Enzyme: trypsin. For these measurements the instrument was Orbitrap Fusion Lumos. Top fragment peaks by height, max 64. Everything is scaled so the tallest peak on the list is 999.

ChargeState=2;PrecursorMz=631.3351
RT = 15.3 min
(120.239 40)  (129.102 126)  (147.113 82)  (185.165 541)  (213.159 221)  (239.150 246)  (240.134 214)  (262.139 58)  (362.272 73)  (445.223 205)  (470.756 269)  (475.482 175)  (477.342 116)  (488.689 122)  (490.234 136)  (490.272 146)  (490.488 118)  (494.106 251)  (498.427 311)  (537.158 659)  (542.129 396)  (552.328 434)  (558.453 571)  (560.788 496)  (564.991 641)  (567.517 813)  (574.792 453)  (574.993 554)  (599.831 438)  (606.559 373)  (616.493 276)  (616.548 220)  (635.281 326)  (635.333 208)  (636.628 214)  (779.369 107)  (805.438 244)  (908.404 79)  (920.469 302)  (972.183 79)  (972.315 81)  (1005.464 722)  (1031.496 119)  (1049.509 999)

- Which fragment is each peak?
  147.113 [y1+], 635.333 [y6+], 805.438 [y8+], 920.469 [y9+], 1049.509 [y10+], 574.792 [y11++], 213.159 [b2+], 129.102 [y1-H2O+], 1031.496 [y10-H2O+], 185.165 [a2+]

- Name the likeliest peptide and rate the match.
  IVEDGLKGSSEK
Estimated confidence: 0.99

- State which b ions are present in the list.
  b2.

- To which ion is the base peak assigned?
  m/z 1049.509 is identified as y10+, representing the last 10 residues (EDGLKGSSEK), charge 1+.

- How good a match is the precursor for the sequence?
  By calculation the m/z is 631.3353, which means an error of -0.4 ppm.

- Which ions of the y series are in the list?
  y1, y6, y8, y9, y10 and y11.